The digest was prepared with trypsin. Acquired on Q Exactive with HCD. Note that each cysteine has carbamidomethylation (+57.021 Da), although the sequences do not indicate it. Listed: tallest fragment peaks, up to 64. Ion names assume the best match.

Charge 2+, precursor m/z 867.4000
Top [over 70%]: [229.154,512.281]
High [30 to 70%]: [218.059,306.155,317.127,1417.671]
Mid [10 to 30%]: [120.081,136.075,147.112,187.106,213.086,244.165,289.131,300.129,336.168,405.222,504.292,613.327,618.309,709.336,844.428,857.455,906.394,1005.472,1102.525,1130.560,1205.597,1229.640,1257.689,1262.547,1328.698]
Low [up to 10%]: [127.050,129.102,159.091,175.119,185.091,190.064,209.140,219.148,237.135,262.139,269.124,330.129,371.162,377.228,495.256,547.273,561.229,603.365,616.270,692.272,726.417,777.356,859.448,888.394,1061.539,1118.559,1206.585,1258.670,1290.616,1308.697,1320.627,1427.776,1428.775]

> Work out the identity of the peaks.
Imm-F 120.081, y1-H2O 129.102, y1 147.112, a2 190.064, b2 218.059, y2 244.165, int(PGN) 269.124, a3 289.131, b3 317.127, y5-NH3 495.256, y5 512.281, int(PDSGGF) 561.229, y6 613.327, y14++ 709.336, y7 726.417, y8 857.455, y10 1061.539, y11 1118.559, y12 1205.597, y13 1320.627, y14 1417.671

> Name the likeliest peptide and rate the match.
CGVPDSGGFMLTPGNPK [99%]

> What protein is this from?
Neutrophil collagenase (MMP8, P22894), residues 91 to 107.

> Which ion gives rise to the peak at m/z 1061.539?
The identity of the m/z 1061.539 peak is y10: the last 10 residues (GFMLTPGNPK), charge 1+.

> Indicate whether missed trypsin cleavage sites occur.
It has none.